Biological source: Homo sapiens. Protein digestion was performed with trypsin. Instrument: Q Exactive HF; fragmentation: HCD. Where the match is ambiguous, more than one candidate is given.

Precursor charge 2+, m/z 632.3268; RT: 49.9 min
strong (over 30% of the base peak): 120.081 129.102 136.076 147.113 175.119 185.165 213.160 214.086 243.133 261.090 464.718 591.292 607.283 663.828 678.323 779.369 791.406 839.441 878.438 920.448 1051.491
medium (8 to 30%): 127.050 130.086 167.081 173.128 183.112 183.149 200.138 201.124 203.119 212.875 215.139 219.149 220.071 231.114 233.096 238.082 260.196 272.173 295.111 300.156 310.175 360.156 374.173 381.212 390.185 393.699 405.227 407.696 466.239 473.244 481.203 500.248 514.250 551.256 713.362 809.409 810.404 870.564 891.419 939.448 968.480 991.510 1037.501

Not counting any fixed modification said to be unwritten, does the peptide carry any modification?
None.

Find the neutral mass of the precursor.
1262.639 Da, calculated as (m/z − 1.00728) × 2.

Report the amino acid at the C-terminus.
Arginine, R.

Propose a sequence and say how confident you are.
* LVMELSGEMVR, 99%

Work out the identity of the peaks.
y1+ = 175.119, y3+ = 405.227, y5+ = 591.292, y6+ = 678.323, y7+ = 791.406, y8+ = 920.448, y9+ = 1051.491, b2+ = 213.160, b4+ = 473.244, a2+ = 185.165, int(VME) = 360.156, int(MEL) = 374.173

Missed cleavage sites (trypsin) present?
None present.